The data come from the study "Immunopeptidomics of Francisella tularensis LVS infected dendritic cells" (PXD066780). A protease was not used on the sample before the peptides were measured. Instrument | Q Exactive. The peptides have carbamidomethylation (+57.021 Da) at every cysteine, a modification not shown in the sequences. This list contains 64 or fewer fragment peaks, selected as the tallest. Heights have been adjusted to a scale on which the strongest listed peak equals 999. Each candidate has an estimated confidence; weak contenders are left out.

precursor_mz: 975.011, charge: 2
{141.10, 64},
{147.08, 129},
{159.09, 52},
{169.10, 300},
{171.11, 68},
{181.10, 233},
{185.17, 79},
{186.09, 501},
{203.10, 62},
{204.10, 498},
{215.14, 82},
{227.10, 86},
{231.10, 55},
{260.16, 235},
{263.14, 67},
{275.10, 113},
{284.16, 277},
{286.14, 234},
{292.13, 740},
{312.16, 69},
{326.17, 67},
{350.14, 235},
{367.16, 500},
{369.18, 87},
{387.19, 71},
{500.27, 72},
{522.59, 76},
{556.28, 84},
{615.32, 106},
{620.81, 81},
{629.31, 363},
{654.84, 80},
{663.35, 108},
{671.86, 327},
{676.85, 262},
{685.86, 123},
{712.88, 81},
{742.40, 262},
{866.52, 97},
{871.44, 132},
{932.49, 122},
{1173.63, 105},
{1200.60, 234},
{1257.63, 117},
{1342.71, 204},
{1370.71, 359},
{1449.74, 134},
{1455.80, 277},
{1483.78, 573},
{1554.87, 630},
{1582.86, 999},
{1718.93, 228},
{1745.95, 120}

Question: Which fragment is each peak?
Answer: 171.11 (b2) | 186.09 (y2-H2O) | 204.10 (y2) | 215.14 (internal-TI) | 263.14 (internal-VY) | 286.14 (b3) | 292.13 (internal-YQ) | 350.14 (y3-NH3) | 367.16 (y3) | 369.18 (b4-H2O) | 387.19 (b4) | 500.27 (b5) | 629.31 (b6) | 676.85 (b13-H2O++) | 685.86 (b13++) | 742.40 (b14++) | 932.49 (b8) | 1173.63 (y11) | 1200.60 (b11) | 1257.63 (b12) | 1342.71 (a13) | 1370.71 (b13) | 1449.74 (y13) | 1455.80 (a14) | 1483.78 (b14) | 1554.87 (a15) | 1582.86 (b15) | 1745.95 (b16)

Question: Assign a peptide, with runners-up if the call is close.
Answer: IGDTIEFRGPNGLLVYQG [0.99]

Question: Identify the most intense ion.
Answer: Ion b15 is the peak at m/z 1582.86: the first 15 residues (IGDTIEFRGPNGLLV), charge 1+.